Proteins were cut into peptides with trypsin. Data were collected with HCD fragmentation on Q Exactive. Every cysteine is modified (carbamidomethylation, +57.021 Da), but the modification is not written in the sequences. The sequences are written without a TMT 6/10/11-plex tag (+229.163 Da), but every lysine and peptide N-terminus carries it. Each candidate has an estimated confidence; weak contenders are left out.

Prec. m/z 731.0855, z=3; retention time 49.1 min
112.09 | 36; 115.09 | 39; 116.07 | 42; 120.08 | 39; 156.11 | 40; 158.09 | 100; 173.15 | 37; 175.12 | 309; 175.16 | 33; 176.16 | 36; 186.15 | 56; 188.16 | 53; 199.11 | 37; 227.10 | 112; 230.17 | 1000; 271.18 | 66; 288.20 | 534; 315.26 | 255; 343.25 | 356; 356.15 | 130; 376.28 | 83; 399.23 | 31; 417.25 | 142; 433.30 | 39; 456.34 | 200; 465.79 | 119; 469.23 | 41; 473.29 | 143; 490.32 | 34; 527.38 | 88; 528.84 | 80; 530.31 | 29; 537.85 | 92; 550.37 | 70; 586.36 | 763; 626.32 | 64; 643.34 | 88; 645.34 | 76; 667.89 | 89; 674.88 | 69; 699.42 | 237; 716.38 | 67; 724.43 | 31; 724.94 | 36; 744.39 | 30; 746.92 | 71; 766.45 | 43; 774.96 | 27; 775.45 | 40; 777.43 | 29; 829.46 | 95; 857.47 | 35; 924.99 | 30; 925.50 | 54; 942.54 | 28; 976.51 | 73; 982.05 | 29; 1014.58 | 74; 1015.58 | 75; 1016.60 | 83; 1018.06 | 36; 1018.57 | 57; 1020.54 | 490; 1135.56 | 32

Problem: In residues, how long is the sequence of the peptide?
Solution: 15 residues long.

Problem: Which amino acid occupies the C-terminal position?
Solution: Arginine, i.e. R.

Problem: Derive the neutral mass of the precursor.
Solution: 2190.235 Da. Working: subtract the proton mass 1.00728 from the m/z, then multiply by 3.

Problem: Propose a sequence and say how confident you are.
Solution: ILAGDKN(deam)YITPEELR [near certain, 99%]

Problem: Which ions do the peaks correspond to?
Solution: 112.09 = imm. R-NH3, 158.09 = y1-NH3, 175.12 = y1, 199.11 = TP internal, 227.10 = PE internal, 230.17 = cleaved tag, 271.18 = y2-NH3, 288.20 = y2, 315.26 = a1, 343.25 = b1, 356.15 = PEE internal, 399.23 = y3-H2O, 417.25 = y3, 456.34 = b2, 469.23 = PEEL internal, 473.29 = DK internal, 527.38 = b3, 528.84 = b6++, 586.36 = b7++, 626.32 = y5-NH3, 643.34 = y5, 645.34 = GDKN(deam) internal, 667.89 = b8++, 699.42 = b5, 724.43 = b9++, 744.39 = y6, 746.92 = y10++, 766.45 = b10-NH3++, 774.96 = b10++, 775.45 = b10++ iso1, 857.47 = y7, 924.99 = y14++, 925.50 = y14++ iso1, 1020.54 = y8, 1135.56 = y9

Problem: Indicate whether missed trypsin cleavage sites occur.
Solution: 1 altogether: after K6.

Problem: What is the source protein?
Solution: Alpha-actinin-3 (Actn3, O88990), residues 843 to 857.

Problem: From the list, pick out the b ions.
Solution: b1, b2, b3, b5, b6, b7, b8, b9 and b10.

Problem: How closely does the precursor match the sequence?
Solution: With a calculated m/z of 731.0840, the error comes to +2.0 ppm.